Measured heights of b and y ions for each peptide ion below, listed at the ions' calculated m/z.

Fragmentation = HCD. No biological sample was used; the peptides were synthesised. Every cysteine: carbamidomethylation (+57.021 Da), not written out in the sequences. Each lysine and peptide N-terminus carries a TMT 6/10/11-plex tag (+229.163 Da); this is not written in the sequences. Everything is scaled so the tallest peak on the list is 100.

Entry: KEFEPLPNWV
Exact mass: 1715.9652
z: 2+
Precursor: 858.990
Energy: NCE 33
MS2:
[304.166, 20.00] "y2"
[418.208, 5.00] "y3"
[515.261, 52.98] "y4"
[545.321, 38.99] "b5^2"
[587.428, 7.00] "b1"
[601.863, 100.00] "b6^2"
[650.389, 10.00] "b7^2"
[707.411, 72.02] "b8^2"
[716.471, 9.00] "b2"
[725.398, 5.00] "y6"
[800.450, 15.00] "b9^2"
[863.539, 9.00] "b3"
[992.582, 43.99] "b4"
[1089.635, 14.00] "b5"
[1202.719, 66.99] "b6"
[1413.814, 8.00] "b8"

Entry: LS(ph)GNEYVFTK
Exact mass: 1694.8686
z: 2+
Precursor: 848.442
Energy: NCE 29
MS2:
[343.254, 74.02] "b1"
[376.276, 74.02] "y1"
[477.323, 60.01] "y2"
[510.253, 37.99] "b2"
[567.274, 5.00] "b3"
[624.392, 100.00] "y3"
[681.317, 12.00] "b4"
[723.460, 47.00] "y4"
[810.360, 25.00] "b5"
[886.524, 56.98] "y5"
[973.423, 13.00] "b6"
[1015.566, 18.99] "y6"
[1072.491, 18.99] "b7"
[1129.609, 16.00] "y7"
[1186.631, 77.00] "y8"
[1353.629, 7.00] "y9"

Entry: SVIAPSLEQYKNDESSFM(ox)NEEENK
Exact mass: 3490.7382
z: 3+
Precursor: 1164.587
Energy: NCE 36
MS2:
[317.202, 42.99] "b1"
[376.276, 29.00] "y1"
[416.271, 75.98] "b2"
[490.319, 29.00] "y2"
[529.355, 89.01] "b3"
[600.392, 100.00] "b4"
[619.361, 20.00] "y3"
[697.445, 3.00] "b5"
[748.404, 18.99] "y4"
[784.477, 9.00] "b6"
[837.995, 14.00] "b11^2"
[877.446, 10.00] "y5"
[895.017, 10.00] "b12^2"
[897.561, 7.00] "b7"
[952.530, 37.01] "b13^2"
[991.489, 18.99] "y6"
[1017.051, 14.00] "b14^2"
[1026.603, 13.00] "b8"
[1060.567, 7.00] "b15^2"
[1088.017, 4.00] "y14^2"
[1104.083, 7.00] "b16^2"
[1138.525, 8.00] "y7"
[1154.662, 8.00] "b9"
[1177.618, 7.00] "b17^2"
[1317.725, 7.00] "b10"
[1372.625, 4.00] "y9"
[1446.684, 4.00] "y20^2"
[1482.203, 5.00] "y21^2"

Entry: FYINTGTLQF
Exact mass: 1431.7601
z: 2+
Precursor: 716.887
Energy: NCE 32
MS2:
[166.086, 16.00] "y1"
[294.145, 13.00] "y2"
[377.239, 10.00] "b1"
[540.302, 27.00] "b2"
[653.386, 46.00] "b3"
[767.429, 54.98] "b4"
[868.477, 20.00] "b5"
[925.498, 38.99] "b6"
[1026.546, 100.00] "b7"
[1139.630, 35.01] "b8"

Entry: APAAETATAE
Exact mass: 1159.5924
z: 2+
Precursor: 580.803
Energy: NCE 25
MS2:
[148.060, 50.00] "y1"
[219.098, 90.93] "y2"
[320.145, 40.93] "y3"
[391.182, 9.09] "y4"
[540.334, 18.18] "b4"
[669.377, 100.00] "b5"
[770.425, 36.36] "b6"
[841.462, 95.46] "b7"
[942.509, 68.18] "b8"

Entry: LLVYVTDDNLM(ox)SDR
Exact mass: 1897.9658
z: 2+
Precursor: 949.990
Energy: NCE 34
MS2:
[175.119, 54.98] "y1"
[290.146, 7.00] "y2"
[343.254, 98.00] "b1"
[377.178, 9.00] "y3"
[456.338, 100.00] "b2"
[524.213, 2.00] "y4"
[555.407, 85.01] "b3"
[637.297, 2.00] "y5"
[718.470, 43.99] "b4"
[751.340, 17.00] "y6"
[817.539, 26.00] "b5"
[866.367, 11.00] "y7"
[981.394, 2.00] "y8"
[1033.613, 14.00] "b7"
[1082.442, 6.00] "y9"
[1148.640, 14.00] "b8"
[1181.510, 4.00] "y10"
[1262.683, 6.00] "b9"
[1344.574, 8.00] "y11"
[1375.767, 3.00] "b10"
[1443.642, 4.00] "y12"
[1556.726, 2.00] "y13"

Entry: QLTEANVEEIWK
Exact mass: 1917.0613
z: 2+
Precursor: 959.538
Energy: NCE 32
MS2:
[358.229, 93.99] "b1"
[376.276, 79.00] "y1"
[471.313, 58.98] "b2"
[562.355, 100.00] "y2"
[572.361, 37.01] "b3"
[675.439, 40.99] "y3"
[701.403, 54.98] "b4"
[772.440, 37.01] "b5"
[804.482, 31.01] "y4"
[886.483, 47.00] "b6"
[933.524, 39.99] "y5"
[985.552, 34.01] "b7"
[1032.593, 18.99] "y6"
[1114.594, 28.00] "b8"
[1146.636, 24.00] "y7"
[1217.673, 31.01] "y8"
[1243.637, 50.00] "b9"
[1346.715, 18.01] "y9"
[1356.721, 38.99] "b10"
[1447.763, 30.00] "y10"
[1542.800, 10.00] "b11"
[1560.847, 26.00] "y11"

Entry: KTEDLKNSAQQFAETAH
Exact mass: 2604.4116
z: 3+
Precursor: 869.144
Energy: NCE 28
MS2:
[156.077, 100.00] "y1"
[227.114, 21.00] "y2"
[328.162, 14.00] "y3"
[457.204, 7.00] "y4"
[466.776, 7.00] "b4^2"
[528.241, 5.00] "y5"
[587.428, 7.00] "b1"
[701.947, 5.00] "b6^2"
[837.444, 21.00] "y13^2"
[902.033, 11.00] "b10^2"
[932.545, 18.01] "b4"
[966.062, 13.00] "b11^2"
[1039.596, 14.00] "b12^2"
[1075.115, 14.00] "b13^2"
[1139.636, 30.00] "b14^2"
[1190.160, 18.01] "b15^2"
[1225.678, 45.00] "b16^2"